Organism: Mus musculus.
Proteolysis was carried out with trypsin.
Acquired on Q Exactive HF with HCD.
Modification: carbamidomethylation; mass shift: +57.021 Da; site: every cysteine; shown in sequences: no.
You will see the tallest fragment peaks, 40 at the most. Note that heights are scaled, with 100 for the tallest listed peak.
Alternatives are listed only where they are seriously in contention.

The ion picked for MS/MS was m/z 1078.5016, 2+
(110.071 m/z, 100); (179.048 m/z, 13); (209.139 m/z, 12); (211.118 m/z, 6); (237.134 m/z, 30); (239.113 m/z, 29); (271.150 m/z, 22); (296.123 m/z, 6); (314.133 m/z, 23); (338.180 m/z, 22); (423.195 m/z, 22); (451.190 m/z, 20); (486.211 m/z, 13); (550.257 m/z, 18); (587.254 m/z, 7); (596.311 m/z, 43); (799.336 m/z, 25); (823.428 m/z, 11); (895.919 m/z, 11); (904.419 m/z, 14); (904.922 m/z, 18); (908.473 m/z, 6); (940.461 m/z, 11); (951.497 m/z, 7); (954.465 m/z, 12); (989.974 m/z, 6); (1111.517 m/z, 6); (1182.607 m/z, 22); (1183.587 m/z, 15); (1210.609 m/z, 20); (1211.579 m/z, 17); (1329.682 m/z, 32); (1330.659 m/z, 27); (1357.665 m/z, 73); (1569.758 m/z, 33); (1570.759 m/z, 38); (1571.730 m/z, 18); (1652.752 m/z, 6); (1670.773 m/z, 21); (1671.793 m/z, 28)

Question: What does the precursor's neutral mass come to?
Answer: 2154.989 Da [(m/z − 1.00728) × 2].

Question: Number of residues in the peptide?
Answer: Its length is 19 residues.

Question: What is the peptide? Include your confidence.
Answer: GGRPLDQVQCVFPDTHVAC
ID confidence: 0.99
Other contenders: -

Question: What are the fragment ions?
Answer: 179.048 y1; 486.211 y4; 587.254 y5; 799.336 y7; 271.150 b3; 596.311 b6; 823.428 b8; 951.497 b9; 1111.517 b10; 1210.609 b11; 1357.665 b12; 1569.758 b14; 1670.773 b15; 904.419 b16++; 1652.752 b15-H2O; 895.919 b16-NH3++; 209.139 internal HV-CO; 211.118 internal TH-CO; 237.134 internal HV; 239.113 internal TH; 296.123 internal PDT-H2O; 314.133 internal PDT; 338.180 internal THV; 451.190 internal PDTH; 550.257 internal PDTHV; 110.071 immonium H; 904.922 b16++ M+1; 1570.759 b14 M+1

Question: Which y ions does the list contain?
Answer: y1, y4, y5 and y7.

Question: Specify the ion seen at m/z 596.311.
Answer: The ion b6 accounts for m/z 596.311: the first 6 residues (GGRPLD), charge 1+.

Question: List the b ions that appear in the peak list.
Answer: b3, b6, b8, b9, b10, b11, b12, b14, b15 and b16.

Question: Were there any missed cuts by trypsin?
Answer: Count: 0.